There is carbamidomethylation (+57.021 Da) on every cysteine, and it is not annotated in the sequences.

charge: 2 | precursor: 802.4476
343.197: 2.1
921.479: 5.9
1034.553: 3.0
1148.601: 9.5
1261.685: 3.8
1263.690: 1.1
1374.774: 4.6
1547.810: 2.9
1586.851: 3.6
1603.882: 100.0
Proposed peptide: TQLINLFEVADGKR
How sure: 90%
Molecular formula: C71H118N20O22
Theoretical neutral mass: 1602.8730 Da
Error: +4.8 ppm
Intensity explained: 94%
Bond coverage: 5 of 13
Protein: Probable GTP-binding protein EngB (engB, Q8X8H0)
Organism: Escherichia coli
Stretches of unproven order: T1-Q2, F7-R14
Fragment annotation: p (1603.882), y10 (1148.601), y8 (921.479), y12 (1374.774), y11 (1261.685), y9 (1034.553), b3 (343.197)

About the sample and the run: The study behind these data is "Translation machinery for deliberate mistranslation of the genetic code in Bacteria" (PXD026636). Taxon: Escherichia coli. Sample details: material: affinity-purified GFP-mCherry reporter protein; extract: trypsin and chymotrypsin digest. Cleavage enzyme: trypsin. What were the spectra measured on? timsTOF Pro.